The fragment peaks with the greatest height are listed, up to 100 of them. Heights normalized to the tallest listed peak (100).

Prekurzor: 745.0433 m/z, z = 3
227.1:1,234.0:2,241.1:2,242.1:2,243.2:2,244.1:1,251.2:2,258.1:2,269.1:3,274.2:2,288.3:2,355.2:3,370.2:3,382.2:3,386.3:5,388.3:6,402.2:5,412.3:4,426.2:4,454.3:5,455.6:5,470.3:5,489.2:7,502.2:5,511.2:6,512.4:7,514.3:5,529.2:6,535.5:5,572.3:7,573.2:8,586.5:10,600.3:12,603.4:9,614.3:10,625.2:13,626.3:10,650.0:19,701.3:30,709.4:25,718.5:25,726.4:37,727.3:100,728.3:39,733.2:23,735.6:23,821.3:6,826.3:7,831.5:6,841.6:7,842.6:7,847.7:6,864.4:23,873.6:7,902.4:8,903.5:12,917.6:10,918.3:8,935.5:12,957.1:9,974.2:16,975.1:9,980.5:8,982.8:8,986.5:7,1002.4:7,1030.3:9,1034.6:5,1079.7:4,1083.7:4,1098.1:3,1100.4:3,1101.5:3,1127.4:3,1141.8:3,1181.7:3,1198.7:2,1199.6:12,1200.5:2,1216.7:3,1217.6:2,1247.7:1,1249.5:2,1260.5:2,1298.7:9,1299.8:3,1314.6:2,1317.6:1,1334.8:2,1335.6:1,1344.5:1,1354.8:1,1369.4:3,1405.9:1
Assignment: [+42.0106]-LLLEAMDELEVAFNNTNVR
Probability: 0.80
Next best: something else (0.20)
Explained peaks:
ion	m/z
y2+	274.2
y3+	388.3
y4+	489.2
y5+	603.4
y7+	864.4
y8+	935.5
y9+	1034.6
b2+	269.1
b3+	382.2
b4+	511.2
b10+	1199.6
b10++	600.3
b11+	1298.7
b11++	650.0
b17++	980.5
b18++	1030.3
y3-H2O+	370.2
y5-NH3+	586.5
y17-H2O++	974.2
b2-H2O+	251.2
y8-H2O+ or y16-H2O++	917.6
b10+ M+1	1200.5
b11+ M+1	1299.8

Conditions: The sample analysed here came from Homo sapiens. The sample: strain: 293T; material: cell lysate; extract: streptavidin affinity purification. The digesting enzyme was trypsin. Spectrometer: LTQ Orbitrap Velos. The fragment scans are low resolution (about ±0.5 m/z).